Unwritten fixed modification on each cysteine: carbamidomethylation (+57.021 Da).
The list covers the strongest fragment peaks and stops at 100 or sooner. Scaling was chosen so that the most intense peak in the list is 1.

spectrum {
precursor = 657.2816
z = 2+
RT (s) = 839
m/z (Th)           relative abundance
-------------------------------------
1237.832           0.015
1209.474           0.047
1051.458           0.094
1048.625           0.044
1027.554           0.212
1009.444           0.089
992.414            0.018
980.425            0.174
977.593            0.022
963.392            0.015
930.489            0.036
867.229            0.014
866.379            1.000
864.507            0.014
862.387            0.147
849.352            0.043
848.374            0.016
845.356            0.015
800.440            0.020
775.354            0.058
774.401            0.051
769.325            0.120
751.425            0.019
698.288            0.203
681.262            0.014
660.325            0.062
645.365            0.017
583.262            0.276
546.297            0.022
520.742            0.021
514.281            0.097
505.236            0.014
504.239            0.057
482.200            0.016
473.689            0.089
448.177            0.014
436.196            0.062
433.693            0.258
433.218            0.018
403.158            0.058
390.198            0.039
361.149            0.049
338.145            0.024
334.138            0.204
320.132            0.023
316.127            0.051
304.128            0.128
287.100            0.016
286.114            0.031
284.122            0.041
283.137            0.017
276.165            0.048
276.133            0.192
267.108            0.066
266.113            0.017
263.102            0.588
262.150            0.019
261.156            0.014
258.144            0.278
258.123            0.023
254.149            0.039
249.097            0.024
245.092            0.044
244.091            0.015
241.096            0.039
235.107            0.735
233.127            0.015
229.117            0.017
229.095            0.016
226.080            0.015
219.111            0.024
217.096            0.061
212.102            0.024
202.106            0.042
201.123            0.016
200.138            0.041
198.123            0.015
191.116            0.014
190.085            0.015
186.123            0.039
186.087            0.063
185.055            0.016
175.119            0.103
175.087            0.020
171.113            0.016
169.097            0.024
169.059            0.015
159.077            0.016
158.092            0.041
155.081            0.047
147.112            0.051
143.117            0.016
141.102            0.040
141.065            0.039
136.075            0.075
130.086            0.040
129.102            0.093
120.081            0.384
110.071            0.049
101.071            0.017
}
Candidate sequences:
  DFANPADFCTR, 0.99
Chemical formula: C56H80N16O19S
Monoisotopic mass: 1312.5506 Da
Explained intensity: 60%
Cleavages seen: 9 of 10
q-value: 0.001
Source protein: Calcium-regulated actin-bundling protein (abpB, P24005)
Position in protein: 163-173
Protein's organism: Dictyostelium discoideum
Order not shown by the fragments: D1-F2
Peak annotations:
| m/z | ion |
|---|---|
| 120.081 | Imm-F |
| 141.102 | internal PA-CO |
| 158.092 | y1-NH3 |
| 169.097 | internal PA |
| 175.119 | y1 |
| 186.087 | internal AN |
| 191.116 | internal FA-CO |
| 212.102 | internal NP |
| 219.111 | internal FA |
| 235.107 | a2 |
| 245.092 | b2-H2O |
| 263.102 | b2 |
| 276.165 | y2 |
| 283.137 | internal ANP |
| 284.122 | internal PAD |
| 316.127 | b3-H2O |
| 334.138 | b3 |
| 433.693 | y7++ |
| 436.196 | y3 |
| 448.177 | b4 |
| 482.200 | y8-NH3++ |
| 583.262 | y4 |
| 681.262 | y5-NH3 |
| 698.288 | y5 |
| 769.325 | y6 |
| 848.374 | y7-H2O |
| 849.352 | y7-NH3 |
| 866.379 | y7 |
| 963.392 | y8-NH3 |
| 980.425 | y8 |
| 1051.458 | y9 |

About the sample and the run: The study covers Dictyostelium discoideum and Salmonella enterica subsp. enterica serovar Typhimurium str. 14028S. Conditions of this sample: fraction: gel slice 7. Proteolysis was carried out with trypsin. Fragmentation: HCD; instrument: Q Exactive.